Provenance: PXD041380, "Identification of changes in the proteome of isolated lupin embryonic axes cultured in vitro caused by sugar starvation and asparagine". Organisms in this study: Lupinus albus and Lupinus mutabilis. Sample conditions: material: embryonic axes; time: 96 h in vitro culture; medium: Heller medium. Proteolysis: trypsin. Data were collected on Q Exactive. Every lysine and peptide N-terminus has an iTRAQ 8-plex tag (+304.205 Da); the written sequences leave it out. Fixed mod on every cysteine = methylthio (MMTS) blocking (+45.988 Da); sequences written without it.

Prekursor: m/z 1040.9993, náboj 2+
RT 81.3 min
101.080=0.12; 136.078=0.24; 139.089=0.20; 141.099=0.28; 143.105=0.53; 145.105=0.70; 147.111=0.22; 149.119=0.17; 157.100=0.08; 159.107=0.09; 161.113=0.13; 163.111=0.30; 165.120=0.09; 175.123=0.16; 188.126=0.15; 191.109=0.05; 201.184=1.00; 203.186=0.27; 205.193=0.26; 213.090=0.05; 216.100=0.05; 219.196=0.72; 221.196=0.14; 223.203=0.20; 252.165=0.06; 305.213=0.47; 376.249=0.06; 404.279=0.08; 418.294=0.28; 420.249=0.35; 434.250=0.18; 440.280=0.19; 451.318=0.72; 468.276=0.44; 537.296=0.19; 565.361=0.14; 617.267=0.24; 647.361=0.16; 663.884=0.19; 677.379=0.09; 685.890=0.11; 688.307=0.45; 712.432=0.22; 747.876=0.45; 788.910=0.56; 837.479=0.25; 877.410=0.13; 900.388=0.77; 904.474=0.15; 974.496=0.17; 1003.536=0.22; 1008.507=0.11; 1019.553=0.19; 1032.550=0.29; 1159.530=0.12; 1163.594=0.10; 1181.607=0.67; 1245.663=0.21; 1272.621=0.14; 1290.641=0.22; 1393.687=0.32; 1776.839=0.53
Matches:
1. YCAPDPEQDFNK 99%
Mods: only the fixed ones
Precursor error: -0.7 ppm
Intensity explained: 30%
Precursor neutral mass: 2079.984 Da
Peak assignments:
900.39  b5
451.32  y1
1181.61  y7
305.21  intact tag
688.31  b3
468.28  b1
1393.69  y9
136.08  imm. Y
617.27  b2
712.43  y3
440.28  a1
565.36  y2
1163.59  y7-H2O